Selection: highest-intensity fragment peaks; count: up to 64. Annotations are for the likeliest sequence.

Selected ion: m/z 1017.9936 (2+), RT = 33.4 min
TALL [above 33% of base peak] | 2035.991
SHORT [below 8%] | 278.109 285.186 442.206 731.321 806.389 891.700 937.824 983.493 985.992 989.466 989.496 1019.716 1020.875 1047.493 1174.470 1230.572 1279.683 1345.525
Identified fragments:
| m/z | ion |
|---|---|
| 278.11 | b2 |
| 985.99 | p-64(2+) |
| 989.47 | y9 |
| 989.50 | b10 |
| 1279.68 | y13-64 |
Potential peptides:
  YNVNGGSIAIGHPFGM[Oxidation]TGAR | uncertain

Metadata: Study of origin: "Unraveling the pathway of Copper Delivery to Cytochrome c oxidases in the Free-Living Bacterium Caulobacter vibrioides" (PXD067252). Organism of origin: Caulobacter vibrioides NA1000. Proteolysis: trypsin. The experiment used timsTOF Pro as its mass spectrometer.